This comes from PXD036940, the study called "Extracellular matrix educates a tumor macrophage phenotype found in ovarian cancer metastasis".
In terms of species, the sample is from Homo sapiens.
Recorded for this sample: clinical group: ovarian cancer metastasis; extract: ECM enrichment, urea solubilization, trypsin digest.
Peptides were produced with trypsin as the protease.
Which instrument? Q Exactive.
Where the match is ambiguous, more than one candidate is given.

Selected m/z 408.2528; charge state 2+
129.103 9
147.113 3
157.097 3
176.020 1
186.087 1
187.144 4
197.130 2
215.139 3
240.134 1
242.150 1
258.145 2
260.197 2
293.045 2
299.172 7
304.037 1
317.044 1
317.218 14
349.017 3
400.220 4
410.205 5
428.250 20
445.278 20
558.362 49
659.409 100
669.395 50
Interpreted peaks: 147.113 (y1 +K) | 260.197 (y2 +L) | 317.218 (y3 +G) | 445.278 (y4 +Q) | 558.362 (y5 +I) | 659.409 (y6 +T) | 157.097 (b1 +(carb)-L) | 258.145 (b2 +T) | 669.395 (b6) | 428.250 (y4-NH3) | 240.134 (b2-H2O) | 129.103 (a1) | 186.087 (QG internal) | 187.144 (TI-CO internal) | 197.130 (TI-H2O internal) | 215.139 (TI internal) | 242.150 (IQ internal) | 299.172 (IQG internal) | 400.220 (TIQG internal)
Plausible peptides:
1. (carb)-LTIQGLK [0.85]
Molecular formula: C36H66N10O11
Matched intensity: 95%
Bonds covered: 6 of 6
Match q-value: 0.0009
Measured neutral mass: 814.491 Da
Stretches of unproven order: none